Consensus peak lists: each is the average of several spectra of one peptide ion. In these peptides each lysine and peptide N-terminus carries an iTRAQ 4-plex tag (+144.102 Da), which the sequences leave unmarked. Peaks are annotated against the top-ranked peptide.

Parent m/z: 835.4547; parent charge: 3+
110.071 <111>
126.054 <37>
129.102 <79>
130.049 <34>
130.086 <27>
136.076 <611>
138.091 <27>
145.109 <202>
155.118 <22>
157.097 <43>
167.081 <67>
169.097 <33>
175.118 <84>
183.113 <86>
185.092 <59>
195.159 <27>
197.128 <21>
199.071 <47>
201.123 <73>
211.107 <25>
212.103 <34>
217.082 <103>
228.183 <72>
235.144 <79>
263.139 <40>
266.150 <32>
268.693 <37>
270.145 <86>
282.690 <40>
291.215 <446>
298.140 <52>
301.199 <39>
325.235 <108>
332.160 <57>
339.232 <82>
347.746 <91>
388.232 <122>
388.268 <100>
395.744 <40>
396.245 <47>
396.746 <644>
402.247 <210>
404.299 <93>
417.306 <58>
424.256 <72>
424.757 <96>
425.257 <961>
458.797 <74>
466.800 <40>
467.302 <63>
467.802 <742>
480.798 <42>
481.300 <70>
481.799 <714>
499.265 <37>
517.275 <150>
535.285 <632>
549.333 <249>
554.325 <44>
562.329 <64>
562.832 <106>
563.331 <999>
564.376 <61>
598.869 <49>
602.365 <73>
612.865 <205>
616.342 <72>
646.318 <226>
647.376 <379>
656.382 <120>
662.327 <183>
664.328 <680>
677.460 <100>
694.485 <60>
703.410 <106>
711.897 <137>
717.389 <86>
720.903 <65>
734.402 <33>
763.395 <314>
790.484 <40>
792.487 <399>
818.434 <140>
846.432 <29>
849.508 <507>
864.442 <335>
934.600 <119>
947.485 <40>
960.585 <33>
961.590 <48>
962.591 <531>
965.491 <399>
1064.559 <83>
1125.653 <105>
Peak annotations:
mz,ion
535.285,y_3
664.328,y_4
763.395,y_5
864.442,y_6
965.491,y_7
1064.559,y_8
417.306,b_1
564.376,b_2
282.690,b_2^2+
677.460,b_3
339.232,b_3^2+
792.487,b_4
396.746,b_4^2+
849.508,b_5
425.257,b_5^2+
962.591,b_6
481.799,b_6^2+
1125.653,b_7
563.331,b_7^2+
612.865,b_8^2+
656.382,b_9^2+
720.903,b_10^2+
130.049,y_1-H2O
517.275,y_3-H2O
646.318,y_4-H2O
846.432,y_6-H2O
947.485,y_7-H2O
388.232,b_4-NH3^2+
554.325,b_7-H2O^2+
647.376,b_9-H2O^2+
711.897,b_10-H2O^2+
934.600,a_6
183.113,int(VT-H2O)
199.071,int(SE-H2O)
201.123,int(VT)
217.082,int(SE)
235.144,int(YV-CO)
263.139,int(YV)
402.247,int(EK)
602.365,int(TVEK)
616.342,int(VEKD)
136.076,imm Y
145.109,whole tag
Candidates: {"KFLDGIYVSEVTTVEKDE": "confident"}
PTMs: only the fixed ones | Bonds covered: 15 of 17 | Order taken from the database: K16-E18

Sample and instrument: Taxonomy: Plasmodium falciparum. Which fragmentation method? HCD.